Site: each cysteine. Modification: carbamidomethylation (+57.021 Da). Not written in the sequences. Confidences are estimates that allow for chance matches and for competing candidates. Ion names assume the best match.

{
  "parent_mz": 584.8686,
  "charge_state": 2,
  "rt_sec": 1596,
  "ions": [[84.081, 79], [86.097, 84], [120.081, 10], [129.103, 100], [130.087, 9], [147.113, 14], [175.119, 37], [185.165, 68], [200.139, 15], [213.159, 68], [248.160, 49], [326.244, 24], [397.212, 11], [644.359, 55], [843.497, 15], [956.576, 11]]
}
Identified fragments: 84.081 -> K-17 immonium, 86.097 -> L/I immonium, 129.103 -> y1-18, 130.087 -> y1-17, 147.113 -> y1, 185.165 -> a2, 200.139 -> int AK, 213.159 -> b2, 248.160 -> y2, 326.244 -> b3, 644.359 -> y6, 843.497 -> y8, 956.576 -> y9
Putative peptide: VLLAKPAIDTK (0.99)
Mods: none
Mass error: -0.1 ppm
Intensity explained: 91%
Bond coverage: 5 of 10
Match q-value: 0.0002
Precursor neutral mass: 1167.723 Da
Residues whose order the peaks leave open: V1-L2, A4-K5, P6-D9

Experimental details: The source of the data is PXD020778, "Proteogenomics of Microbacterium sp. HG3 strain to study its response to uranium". The specimen is from Microbacterium sp. Recorded for this sample: strain: HG3. Protease: trypsin. Source instrument: Q Exactive HF.